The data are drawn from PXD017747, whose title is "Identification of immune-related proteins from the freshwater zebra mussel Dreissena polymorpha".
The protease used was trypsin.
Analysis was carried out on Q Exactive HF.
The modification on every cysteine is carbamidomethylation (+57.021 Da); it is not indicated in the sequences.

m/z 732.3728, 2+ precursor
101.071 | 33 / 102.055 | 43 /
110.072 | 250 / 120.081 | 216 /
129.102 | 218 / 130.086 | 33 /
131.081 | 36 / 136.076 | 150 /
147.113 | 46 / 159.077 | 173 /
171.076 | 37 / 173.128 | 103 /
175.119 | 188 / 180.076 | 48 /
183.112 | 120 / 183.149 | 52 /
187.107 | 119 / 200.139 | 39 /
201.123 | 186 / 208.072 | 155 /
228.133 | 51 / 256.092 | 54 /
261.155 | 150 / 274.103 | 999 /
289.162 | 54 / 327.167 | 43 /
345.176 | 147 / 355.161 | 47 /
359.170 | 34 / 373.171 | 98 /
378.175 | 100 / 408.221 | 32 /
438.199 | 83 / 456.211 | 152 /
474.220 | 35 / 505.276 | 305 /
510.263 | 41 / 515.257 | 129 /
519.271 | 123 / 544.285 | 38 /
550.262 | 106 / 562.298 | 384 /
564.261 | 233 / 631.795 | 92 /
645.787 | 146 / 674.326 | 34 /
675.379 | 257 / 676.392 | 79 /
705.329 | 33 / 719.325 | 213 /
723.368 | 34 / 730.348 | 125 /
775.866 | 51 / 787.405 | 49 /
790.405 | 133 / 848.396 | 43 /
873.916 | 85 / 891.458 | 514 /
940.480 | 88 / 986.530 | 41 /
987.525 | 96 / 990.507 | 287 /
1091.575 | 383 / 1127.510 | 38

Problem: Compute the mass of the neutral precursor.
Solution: M = (m/z − 1.00728) × 2 = 1462.731 Da.

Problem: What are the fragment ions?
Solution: 147.113 (y1 +K); 261.155 (y3 +GG); 408.221 (y4 +F); 505.276 (y5 +P); 562.298 (y6 +G); 675.379 (y7 +L); 790.405 (y8 +D); 891.458 (y9 +T); 990.507 (y10 +V); 1091.575 (y11 +T); 159.077 (b2 +TG); 274.103 (b3 +N(deam)); 373.171 (b4 +V); 474.220 (b5 +T); 674.326 (b7 +VT); 129.102 (y1-H2O); 130.086 (y1-NH3); 187.107 (y2-NH3); 256.092 (b3-H2O); 355.161 (b4-H2O); 456.211 (b5-H2O); 131.081 (a2); 345.176 (a4); 723.368 (p-H2O^2); 173.128 (internal VT-CO); 183.112 (internal VT-H2O); 201.123 (internal VT); 359.170 (internal GPFG); 120.081 (imm(F))

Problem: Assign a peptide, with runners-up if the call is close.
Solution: TGN(deam)VTVTDLGPFGGK
Match confidence: very strong, 99%